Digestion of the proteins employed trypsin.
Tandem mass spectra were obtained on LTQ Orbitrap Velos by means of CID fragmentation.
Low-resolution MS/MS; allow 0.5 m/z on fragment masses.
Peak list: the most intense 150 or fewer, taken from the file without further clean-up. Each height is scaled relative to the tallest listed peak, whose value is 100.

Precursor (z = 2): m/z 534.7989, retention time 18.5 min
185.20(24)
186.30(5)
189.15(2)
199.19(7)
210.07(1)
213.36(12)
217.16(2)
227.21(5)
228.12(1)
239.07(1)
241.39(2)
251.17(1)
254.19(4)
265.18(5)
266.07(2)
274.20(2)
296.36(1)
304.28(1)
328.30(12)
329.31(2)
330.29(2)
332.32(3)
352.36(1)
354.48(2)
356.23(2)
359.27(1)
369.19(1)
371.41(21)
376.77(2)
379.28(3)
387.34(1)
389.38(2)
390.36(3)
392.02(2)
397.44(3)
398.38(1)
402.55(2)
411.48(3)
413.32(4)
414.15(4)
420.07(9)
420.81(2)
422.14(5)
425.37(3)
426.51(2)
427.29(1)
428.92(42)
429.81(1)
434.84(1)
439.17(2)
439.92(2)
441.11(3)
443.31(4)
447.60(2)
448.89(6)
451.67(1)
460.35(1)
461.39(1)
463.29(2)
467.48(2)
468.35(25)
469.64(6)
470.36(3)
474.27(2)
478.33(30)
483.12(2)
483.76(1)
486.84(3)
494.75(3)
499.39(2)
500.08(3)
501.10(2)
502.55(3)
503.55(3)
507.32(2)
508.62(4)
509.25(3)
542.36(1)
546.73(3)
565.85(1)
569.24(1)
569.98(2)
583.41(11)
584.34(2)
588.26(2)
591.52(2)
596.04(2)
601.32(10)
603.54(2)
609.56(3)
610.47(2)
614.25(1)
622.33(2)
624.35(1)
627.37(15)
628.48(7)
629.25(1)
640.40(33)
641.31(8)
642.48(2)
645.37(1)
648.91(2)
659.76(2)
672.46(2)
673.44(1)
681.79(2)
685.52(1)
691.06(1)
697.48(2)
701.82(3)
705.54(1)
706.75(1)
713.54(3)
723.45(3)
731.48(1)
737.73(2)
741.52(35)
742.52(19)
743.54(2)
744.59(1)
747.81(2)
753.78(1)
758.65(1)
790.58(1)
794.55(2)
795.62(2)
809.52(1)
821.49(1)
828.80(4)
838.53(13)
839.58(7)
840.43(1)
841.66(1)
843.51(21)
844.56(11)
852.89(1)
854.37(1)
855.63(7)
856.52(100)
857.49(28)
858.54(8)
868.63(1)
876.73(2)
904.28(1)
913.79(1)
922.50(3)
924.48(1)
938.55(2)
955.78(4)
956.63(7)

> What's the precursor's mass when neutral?
(m/z − 1.00728) × 2 = 1067.583 Da.

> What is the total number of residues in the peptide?
Residues: 9.

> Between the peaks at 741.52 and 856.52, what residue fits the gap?
The step is 115.00; aspartate (D) has residue mass 115.03 and matches it.

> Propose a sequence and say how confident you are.
LVDTGDK(+8)FR(+10) - very high, 99%

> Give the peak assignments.
185.20 → y1 or a2
213.36 → b2
328.30 → b3
332.32 → y2
371.41 → y6++
428.92 → y7++
468.35 → y3
478.33 → y8++
583.41 → y4
584.34 → y4 M+1
601.32 → b6
640.40 → y5
641.31 → y5 M+1
723.45 → y6-H2O
741.52 → y6
742.52 → y6 M+1
838.53 → y7-H2O
839.58 → y7-H2O M+1
856.52 → y7
857.49 → y7 M+1

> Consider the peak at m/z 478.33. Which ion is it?
The peak at m/z 478.33 comes from y8++, that is, the last 8 residues (VDTGDKFR), charge 2+.

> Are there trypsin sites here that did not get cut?
The peptide contains none.

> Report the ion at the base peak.
The signal at m/z 856.52 is annotated y7: the last 7 residues (DTGDKFR), charge 1+.

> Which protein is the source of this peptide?
Spectrin beta chain, non-erythrocytic 1 (Sptbn1, Q62261), residues 1907 to 1915.